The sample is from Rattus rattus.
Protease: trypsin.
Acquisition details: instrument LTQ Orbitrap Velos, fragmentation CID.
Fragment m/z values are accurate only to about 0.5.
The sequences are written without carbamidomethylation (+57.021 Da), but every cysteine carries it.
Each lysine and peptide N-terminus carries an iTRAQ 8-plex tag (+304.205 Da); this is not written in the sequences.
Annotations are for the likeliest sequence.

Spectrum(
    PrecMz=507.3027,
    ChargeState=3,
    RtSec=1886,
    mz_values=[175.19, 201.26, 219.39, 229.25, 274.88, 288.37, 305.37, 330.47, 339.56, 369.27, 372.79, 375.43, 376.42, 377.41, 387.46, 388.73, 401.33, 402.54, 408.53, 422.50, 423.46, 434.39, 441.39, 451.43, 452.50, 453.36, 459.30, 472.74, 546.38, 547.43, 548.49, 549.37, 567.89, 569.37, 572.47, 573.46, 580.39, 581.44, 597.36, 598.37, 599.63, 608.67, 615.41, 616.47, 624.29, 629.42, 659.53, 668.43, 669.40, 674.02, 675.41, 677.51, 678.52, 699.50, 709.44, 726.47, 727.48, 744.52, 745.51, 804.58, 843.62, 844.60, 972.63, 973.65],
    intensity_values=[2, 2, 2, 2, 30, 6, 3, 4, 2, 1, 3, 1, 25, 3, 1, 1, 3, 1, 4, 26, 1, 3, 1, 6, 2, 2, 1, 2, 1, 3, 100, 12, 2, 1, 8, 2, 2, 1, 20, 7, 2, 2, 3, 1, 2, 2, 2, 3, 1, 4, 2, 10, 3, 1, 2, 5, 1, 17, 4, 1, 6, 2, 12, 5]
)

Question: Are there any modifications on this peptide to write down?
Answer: No reportable modification.

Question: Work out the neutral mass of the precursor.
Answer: 1518.886 Da, found by subtracting 1.00728 from the m/z and multiplying the difference by 3.

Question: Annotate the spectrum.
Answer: y2²⁺ 274.88 | b5²⁺ 372.79 | b1 376.42 | b1 M+1 377.41 | b6²⁺ 422.50 | y1-NH3 434.39 | y1 451.43 | y1 M+1 452.50 | y2 548.49 | y2 M+1 549.37 | b3 572.47 | b3 M+1 573.46 | y3 677.51 | y3 M+1 678.52 | b5-H2O 726.47 | b5-H2O M+1 727.48 | b5 744.52 | b5 M+1 745.51 | b6 843.62 | b6 M+1 844.60 | b7 972.63 | b7 M+1 973.65

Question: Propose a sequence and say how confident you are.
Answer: APVGDVEPK
Est. probability: 0.99

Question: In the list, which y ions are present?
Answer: y1, y2 and y3.

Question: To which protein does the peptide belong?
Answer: Protein piccolo (Pclo, Q9JKS6, Rattus norvegicus), residues 700 to 708.

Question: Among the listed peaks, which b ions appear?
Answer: b1, b3, b5, b6 and b7.